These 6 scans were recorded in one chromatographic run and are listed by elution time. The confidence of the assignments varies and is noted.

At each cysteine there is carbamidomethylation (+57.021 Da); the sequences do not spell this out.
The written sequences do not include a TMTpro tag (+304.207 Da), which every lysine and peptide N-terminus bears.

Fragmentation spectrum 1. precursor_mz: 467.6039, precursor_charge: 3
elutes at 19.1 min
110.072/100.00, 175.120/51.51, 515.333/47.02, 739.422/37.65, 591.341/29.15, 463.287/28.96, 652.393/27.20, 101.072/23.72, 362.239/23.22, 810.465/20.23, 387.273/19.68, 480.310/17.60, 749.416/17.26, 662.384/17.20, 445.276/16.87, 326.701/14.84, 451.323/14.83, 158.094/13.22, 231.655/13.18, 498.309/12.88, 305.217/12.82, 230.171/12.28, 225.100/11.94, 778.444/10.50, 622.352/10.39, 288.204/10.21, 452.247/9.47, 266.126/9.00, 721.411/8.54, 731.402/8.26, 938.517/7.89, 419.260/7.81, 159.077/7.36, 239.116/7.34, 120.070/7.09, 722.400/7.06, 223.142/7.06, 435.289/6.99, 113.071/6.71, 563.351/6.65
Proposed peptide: GTQASHQVLR
Chance of being right: 99%
Runners-up: none
Chemical formula: C53[13C]7H102N18[15N]2O18
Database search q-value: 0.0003
Observed mass: 1399.790 Da
Order not shown by the fragments: none
Peak labels: {"175.120": "y1", "288.204": "y2", "387.273": "y3", "515.333": "y4", "652.393": "y5", "326.701": "y5^2", "739.422": "y6", "810.465": "y7", "938.517": "y8", "362.239": "b1", "463.287": "b2", "591.341": "b3", "662.384": "b4", "749.416": "b5", "158.094": "y1-17", "498.309": "y4-17", "721.411": "y6-18", "722.400": "y6-17", "445.276": "b2-18", "731.402": "b5-18", "435.289": "a2", "563.351": "a3", "159.077": "internal-AS", "225.100": "internal-SH", "266.126": "internal-HQ", "101.072": "Imm-Q", "110.072": "Imm-H", "305.217": "tag ion"}

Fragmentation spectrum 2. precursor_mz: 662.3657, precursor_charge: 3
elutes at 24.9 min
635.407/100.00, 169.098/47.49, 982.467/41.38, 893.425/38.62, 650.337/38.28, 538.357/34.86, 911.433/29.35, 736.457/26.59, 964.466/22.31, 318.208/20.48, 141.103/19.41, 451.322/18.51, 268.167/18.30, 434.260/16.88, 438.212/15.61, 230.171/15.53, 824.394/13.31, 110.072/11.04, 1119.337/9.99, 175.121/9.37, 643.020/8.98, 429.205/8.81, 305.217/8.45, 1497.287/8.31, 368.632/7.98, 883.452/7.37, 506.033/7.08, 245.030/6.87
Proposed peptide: ETDSSSAPAVTPSK
Chance of being right: 99%
Runners-up: none
Chemical formula: C72[13C]14H143N17[15N]4O31
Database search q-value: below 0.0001
Observed mass: 1984.075 Da
Order not shown by the fragments: T2-D3, P8-V10
Peak labels: {"451.322": "y1", "538.357": "y2", "635.407": "y3", "318.208": "y3^2", "736.457": "y4", "434.260": "b1", "650.337": "b3", "824.394": "b5", "911.433": "b6", "982.467": "b7", "893.425": "b6-18", "964.466": "b7-18", "141.103": "internal-AP-28", "169.098": "internal-AP", "268.167": "internal-PAV", "305.217": "tag ion"}

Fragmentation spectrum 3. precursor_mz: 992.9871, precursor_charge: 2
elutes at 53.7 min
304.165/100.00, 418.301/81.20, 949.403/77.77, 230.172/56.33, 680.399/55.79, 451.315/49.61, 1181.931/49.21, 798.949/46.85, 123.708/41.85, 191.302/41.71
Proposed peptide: IFDLQDWSQEDER
Chance of being right: 90%
Runners-up: none
Chemical formula: C81[13C]7H130N20[15N]2O30
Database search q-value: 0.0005
Observed mass: 1983.960 Da
Order not shown by the fragments: F2-D3, L4-D6, W7-D11, E12-R13
Peak labels: {"304.165": "y2", "949.403": "y7", "418.301": "b1", "680.399": "b3"}

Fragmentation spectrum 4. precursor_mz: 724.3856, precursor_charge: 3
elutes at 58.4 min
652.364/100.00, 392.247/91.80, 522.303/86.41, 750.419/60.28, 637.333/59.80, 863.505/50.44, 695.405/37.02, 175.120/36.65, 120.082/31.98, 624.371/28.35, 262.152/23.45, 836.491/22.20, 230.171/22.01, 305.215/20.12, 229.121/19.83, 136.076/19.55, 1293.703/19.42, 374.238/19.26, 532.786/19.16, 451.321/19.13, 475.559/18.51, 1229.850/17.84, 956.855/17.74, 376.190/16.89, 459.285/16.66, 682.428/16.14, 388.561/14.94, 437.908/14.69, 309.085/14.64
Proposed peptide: SPYAIDNNELLDFLSR
Chance of being right: 99%
Runners-up: none
Chemical formula: C91[13C]7H152N22[15N]2O31
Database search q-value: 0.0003
Observed mass: 2170.135 Da
Order not shown by the fragments: P2-Y3, A4-I5, D6-E9, F13-L14
Peak labels: {"175.120": "y1", "262.152": "y2", "522.303": "y4", "637.333": "y5", "750.419": "y6", "863.505": "y7", "392.247": "b1", "652.364": "b3", "836.491": "b5", "624.371": "a3", "229.121": "internal-ID", "376.190": "internal-LDF", "120.082": "Imm-F", "136.076": "Imm-Y", "305.215": "tag ion"}

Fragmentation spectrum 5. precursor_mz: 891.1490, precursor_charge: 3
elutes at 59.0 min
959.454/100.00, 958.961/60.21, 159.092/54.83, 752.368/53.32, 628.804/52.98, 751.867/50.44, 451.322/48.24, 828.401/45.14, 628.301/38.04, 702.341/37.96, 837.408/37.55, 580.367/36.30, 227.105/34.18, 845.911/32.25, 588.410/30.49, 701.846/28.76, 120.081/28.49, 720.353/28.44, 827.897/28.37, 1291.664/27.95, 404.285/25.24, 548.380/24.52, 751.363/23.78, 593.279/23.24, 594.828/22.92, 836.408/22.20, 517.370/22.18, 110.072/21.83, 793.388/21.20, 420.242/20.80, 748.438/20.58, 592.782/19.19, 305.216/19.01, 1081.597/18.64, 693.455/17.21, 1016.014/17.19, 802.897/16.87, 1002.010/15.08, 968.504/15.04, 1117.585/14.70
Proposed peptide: VLACGGDGTVGWILDCIEK
Chance of being right: 99%
Runners-up: none
Chemical formula: C105[13C]14H193N25[15N]4O35S2
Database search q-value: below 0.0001
Observed mass: 2670.425 Da
Order not shown by the fragments: G5-G11, W12-I13, D15-C16
Peak labels: {"451.322": "y1", "580.367": "y2", "693.455": "y3", "968.504": "y5", "1081.597": "y6", "404.285": "b1", "517.370": "b2", "588.410": "b3", "748.438": "b4", "1291.664": "b11", "1117.585": "b9-18", "159.092": "Imm-W", "305.216": "tag ion"}

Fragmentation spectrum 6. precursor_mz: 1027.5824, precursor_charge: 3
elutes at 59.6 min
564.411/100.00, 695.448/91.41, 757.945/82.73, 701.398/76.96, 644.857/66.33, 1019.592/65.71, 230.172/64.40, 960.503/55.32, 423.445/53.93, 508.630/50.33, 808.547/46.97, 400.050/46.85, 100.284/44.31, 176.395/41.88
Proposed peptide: RIECLPASGLLSSLDQDLLMLK
Chance of being right: 60%
Runners-up: other - 40%
Observed mass: 3079.725 Da
Peak labels: {"564.411": "y2", "695.448": "y3", "808.547": "y4", "644.857": "b9^2", "701.398": "b10^2", "757.945": "b11^2"}

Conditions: Species sampled: Mus musculus. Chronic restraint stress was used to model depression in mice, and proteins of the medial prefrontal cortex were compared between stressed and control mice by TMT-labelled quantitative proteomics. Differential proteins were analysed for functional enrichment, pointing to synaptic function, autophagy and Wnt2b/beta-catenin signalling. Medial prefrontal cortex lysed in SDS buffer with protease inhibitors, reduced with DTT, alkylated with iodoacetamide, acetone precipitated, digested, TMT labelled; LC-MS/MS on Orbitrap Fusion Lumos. The sample: material: medial prefrontal cortex. Cleavage enzyme: trypsin. Acquisition was done on Orbitrap Fusion Lumos.